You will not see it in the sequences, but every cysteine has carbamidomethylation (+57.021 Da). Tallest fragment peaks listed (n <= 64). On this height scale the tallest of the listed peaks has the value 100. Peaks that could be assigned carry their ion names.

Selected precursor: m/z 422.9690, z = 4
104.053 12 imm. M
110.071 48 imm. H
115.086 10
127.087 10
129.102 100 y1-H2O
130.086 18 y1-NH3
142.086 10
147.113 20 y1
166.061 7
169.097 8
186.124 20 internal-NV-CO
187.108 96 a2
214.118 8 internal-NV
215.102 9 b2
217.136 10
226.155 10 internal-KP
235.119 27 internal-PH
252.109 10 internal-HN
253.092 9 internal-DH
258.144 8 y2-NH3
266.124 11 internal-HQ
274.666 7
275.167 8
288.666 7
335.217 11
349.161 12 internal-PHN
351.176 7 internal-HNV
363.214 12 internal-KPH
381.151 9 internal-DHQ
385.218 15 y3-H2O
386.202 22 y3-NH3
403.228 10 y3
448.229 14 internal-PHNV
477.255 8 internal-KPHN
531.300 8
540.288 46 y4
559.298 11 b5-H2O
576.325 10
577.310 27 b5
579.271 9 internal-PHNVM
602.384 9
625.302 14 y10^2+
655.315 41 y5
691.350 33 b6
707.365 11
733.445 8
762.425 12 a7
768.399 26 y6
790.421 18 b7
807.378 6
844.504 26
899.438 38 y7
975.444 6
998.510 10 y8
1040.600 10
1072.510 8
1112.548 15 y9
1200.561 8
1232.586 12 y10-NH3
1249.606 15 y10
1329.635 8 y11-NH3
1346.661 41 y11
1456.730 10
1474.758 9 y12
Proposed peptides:
1. DVKPHNVMIDHQQK (secure)
Modified residues: none | Calculated monoisotopic mass: 1687.8464 Da | Precursor mass error: +0.3 ppm | Intensity explained: 81% | Cleavages seen: 11 of 13 | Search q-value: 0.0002 | Stretches of unproven order: D1-V2

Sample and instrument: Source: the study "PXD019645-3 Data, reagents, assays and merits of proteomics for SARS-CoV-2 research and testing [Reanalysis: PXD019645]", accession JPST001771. Experimental condition: material: cells. Proteolysis was carried out with trypsin. Source instrument: Orbitrap Fusion Lumos.